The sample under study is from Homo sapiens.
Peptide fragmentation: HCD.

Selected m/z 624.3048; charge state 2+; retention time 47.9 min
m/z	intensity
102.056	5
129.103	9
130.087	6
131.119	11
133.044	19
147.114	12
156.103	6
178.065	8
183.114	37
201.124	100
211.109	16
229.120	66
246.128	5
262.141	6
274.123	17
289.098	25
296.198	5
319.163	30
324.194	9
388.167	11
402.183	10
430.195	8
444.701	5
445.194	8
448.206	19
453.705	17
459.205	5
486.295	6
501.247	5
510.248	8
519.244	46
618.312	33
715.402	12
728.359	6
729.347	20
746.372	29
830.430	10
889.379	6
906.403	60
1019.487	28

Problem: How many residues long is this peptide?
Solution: Residues: 11.

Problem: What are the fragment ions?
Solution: 147.114 y1 +K; 262.141 y2 +D; 319.163 y3 +G; 448.206 y4 +E; 519.244 y5 +A; 618.312 y6 +V; 746.372 y7 +Q; 906.403 y8 +C(cam); 453.705 y8++; 1019.487 y9 +I; 510.248 y9++; 229.120 b2 +EV; 129.103 y1-H2O; 130.087 y1-NH3; 430.195 y4-H2O; 728.359 y7-H2O; 729.347 y7-NH3; 889.379 y8-NH3; 444.701 y8-H2O++; 445.194 y8-NH3++; 501.247 y9-H2O++; 211.109 b2-H2O; 324.194 b3-H2O; 102.056 a1; 201.124 a2; 246.128 internal IC(cam)-CO; 274.123 internal IC(cam); 289.098 internal C(cam)Q; 388.167 internal C(cam)QV; 402.183 internal IC(cam)Q; 459.205 internal C(cam)QVA; 133.044 C(cam) immonium

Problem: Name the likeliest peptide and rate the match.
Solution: {"EVIC(cam)QVAEGDK": "very high"}

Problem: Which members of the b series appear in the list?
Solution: b2.

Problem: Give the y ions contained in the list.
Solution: y1, y2, y3, y4, y5, y6, y7, y8 and y9.